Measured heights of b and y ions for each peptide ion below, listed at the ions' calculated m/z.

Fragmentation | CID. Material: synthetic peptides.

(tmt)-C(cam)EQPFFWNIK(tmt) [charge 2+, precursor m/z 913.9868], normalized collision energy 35
(376.276,29) <y1>
(390.201,16) <b1>
(489.360,17) <y2>
(519.243,44) <b2>
(603.403,27) <y3>
(647.302,76) <b3>
(744.355,5) <b4>
(789.482,37) <y4>
(891.423,26) <b5>
(936.550,19) <y5>
(1038.492,32) <b6>
(1083.619,7) <y6>
(1180.672,100) <y7>
(1224.571,16) <b7>
(1308.730,18) <y8>
(1338.614,20) <b8>
(1437.773,11) <y9>
(1451.698,21) <b9>

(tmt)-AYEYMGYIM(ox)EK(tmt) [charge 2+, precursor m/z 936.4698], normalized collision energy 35
(301.207,14) <b1>
(376.276,86) <y1>
(464.271,17) <b2>
(464.754,3) <y5²⁺>
(505.318,15) <y2>
(593.313,58) <b3>
(640.317,5) <y8²⁺>
(652.354,15) <y3>
(704.838,1) <y9²⁺>
(756.377,47) <b4>
(765.438,100) <y4>
(786.370,4) <y10²⁺>
(887.417,60) <b5>
(944.439,19) <b6>
(985.523,38) <y6>
(1107.502,44) <b7>
(1116.563,18) <y7>
(1220.586,39) <b8>
(1279.626,27) <y8>
(1367.621,6) <b9>
(1408.669,9) <y9>
(1496.664,14) <b10>
(1571.732,10) <y10>

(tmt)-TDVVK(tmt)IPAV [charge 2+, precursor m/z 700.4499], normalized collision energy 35
(286.176,3) <y3>
(331.218,3) <b1>
(399.260,1) <y4>
(428.297,2) <y6²⁺>
(446.245,22) <b2>
(501.323,60) <b5²⁺>
(535.345,1) <y8²⁺>
(545.313,9) <b3>
(557.865,100) <b6²⁺>
(606.392,5) <b7²⁺>
(641.910,41) <b8²⁺>
(644.382,8) <b4>
(756.518,8) <y5>
(855.586,7) <y6>
(954.655,13) <y7>
(1001.640,5) <b5>
(1069.682,4) <y8>
(1114.724,9) <b6>

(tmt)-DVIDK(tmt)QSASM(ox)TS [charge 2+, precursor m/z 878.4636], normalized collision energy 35
(345.197,19) <b1>
(444.266,12) <b2>
(557.350,14) <b3>
(579.350,15) <b6²⁺>
(600.292,1) <y9²⁺>
(622.866,17) <b7²⁺>
(658.385,32) <b8²⁺>
(672.377,100) <b4>
(701.901,44) <b9²⁺>
(727.293,2) <y7>
(775.418,24) <b10²⁺>
(825.942,35) <b11²⁺>
(1029.635,9) <b5>
(1084.551,56) <y8>
(1157.693,10) <b6>
(1199.578,10) <y9>
(1244.725,3) <b7>
(1312.662,6) <y10>
(1315.762,7) <b8>
(1402.794,3) <b9>
(1411.730,10) <y11>

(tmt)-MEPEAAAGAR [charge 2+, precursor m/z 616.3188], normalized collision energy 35
(175.119,2) <y1>
(303.178,4) <y3>
(361.211,20) <b1>
(371.696,1) <y8²⁺>
(374.215,3) <y4>
(445.252,4) <y5>
(490.253,66) <b2>
(516.289,43) <y6>
(587.306,6) <b3>
(645.331,3) <y7>
(716.349,37) <b4>
(742.384,100) <y8>
(787.386,14) <b5>
(858.423,19) <b6>
(871.427,26) <y9>
(929.460,16) <b7>
(986.481,12) <b8>
(1057.519,14) <b9>

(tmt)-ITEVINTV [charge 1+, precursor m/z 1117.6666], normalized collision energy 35
(343.254,5) <b1>
(444.302,9) <b2>
(545.329,8) <y5>
(573.345,61) <b3>
(672.413,100) <b4>
(775.420,1) <y7>
(785.497,99) <b5>
(899.540,77) <b6>
(1000.588,84) <b7>

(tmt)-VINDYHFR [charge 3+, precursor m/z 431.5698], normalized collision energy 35
(175.119,22) <y1>
(230.127,49) <y3²⁺>
(311.658,100) <y4²⁺>
(322.187,42) <y2>
(329.239,9) <b1>
(369.172,8) <y5²⁺>
(442.323,14) <b2>
(459.246,65) <y3>
(482.735,43) <y7²⁺>
(486.261,99) <b6²⁺>
(556.366,9) <b3>
(559.795,49) <b7²⁺>
(622.310,7) <y4>
(671.393,90) <b4>
(737.337,4) <y5>
(834.456,12) <b5>
(851.379,1) <y6>

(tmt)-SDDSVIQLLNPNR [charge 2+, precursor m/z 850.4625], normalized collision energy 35
(289.162,1) <y2>
(317.202,4) <b1>
(386.215,12) <y3>
(432.229,34) <b2>
(484.288,2) <y8²⁺>
(500.258,17) <y4>
(547.256,95) <b3>
(613.342,12) <y5>
(634.288,12) <b4>
(692.365,1) <y12²⁺>
(726.426,12) <y6>
(733.357,40) <b5>
(854.484,2) <y7>
(967.568,22) <y8>
(974.499,23) <b7>
(1066.637,8) <y9>
(1087.583,19) <b8>
(1153.669,100) <y10>
(1200.667,24) <b9>
(1268.696,34) <y11>
(1314.710,25) <b10>
(1383.723,9) <y12>
(1525.806,7) <b12>

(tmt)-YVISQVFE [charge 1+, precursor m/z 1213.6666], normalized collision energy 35
(393.234,14) <b1>
(394.197,6) <y3>
(492.302,32) <b2>
(605.386,38) <b3>
(692.418,20) <b4>
(820.477,52) <b5>
(821.440,100) <y7>
(919.545,70) <b6>
(1066.613,15) <b7>

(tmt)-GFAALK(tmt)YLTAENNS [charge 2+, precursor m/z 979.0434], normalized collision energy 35
(287.192,1) <b1>
(434.260,6) <b2>
(463.178,2) <y4>
(505.297,11) <b3>
(534.215,2) <y5>
(576.334,12) <b4>
(605.373,18) <b7²⁺>
(635.263,5) <y6>
(661.915,25) <b8²⁺>
(689.418,12) <b5>
(691.380,3) <y10²⁺>
(712.439,49) <b9²⁺>
(726.898,1) <y11²⁺>
(748.347,43) <y7>
(812.479,47) <b11²⁺>
(835.951,1) <y13²⁺>
(869.501,58) <b12²⁺>
(911.411,4) <y8>
(926.522,100) <b13²⁺>
(1046.676,18) <b6>
(1209.740,13) <b7>
(1268.668,13) <y9>
(1322.824,25) <b8>
(1381.752,7) <y10>
(1423.871,11) <b9>
(1452.790,7) <y11>
(1494.908,6) <b10>
(1523.827,5) <y12>
(1623.951,3) <b11>
(1670.895,2) <y13>
(1737.994,1) <b12>

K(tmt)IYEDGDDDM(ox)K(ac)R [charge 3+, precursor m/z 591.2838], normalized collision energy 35
(173.116,2) <y2²⁺>
(175.119,11) <y1>
(246.634,8) <y3²⁺>
(304.147,3) <y4²⁺>
(317.710,10) <b3²⁺>
(345.224,22) <y2>
(361.661,6) <y5²⁺>
(382.231,21) <b4²⁺>
(419.174,10) <y6²⁺>
(439.745,23) <b5²⁺>
(447.685,35) <y7²⁺>
(468.255,27) <b6²⁺>
(471.349,83) <b2>
(492.260,17) <y3>
(505.198,60) <y8²⁺>
(525.769,68) <b7²⁺>
(569.719,11) <y9²⁺>
(583.282,100) <b8²⁺>
(607.287,26) <y4>
(634.413,47) <b3>
(640.796,15) <b9²⁺>
(651.251,31) <y10²⁺>
(707.793,5) <y11²⁺>
(714.314,59) <b10²⁺>
(722.314,27) <y5>
(763.455,38) <b4>
(799.366,32) <b11²⁺>
(837.341,21) <y6>
(878.482,14) <b5>
(894.362,24) <y7>
(935.504,4) <b6>
(1009.389,18) <y8>
(1050.531,2) <b7>
(1138.432,2) <y9>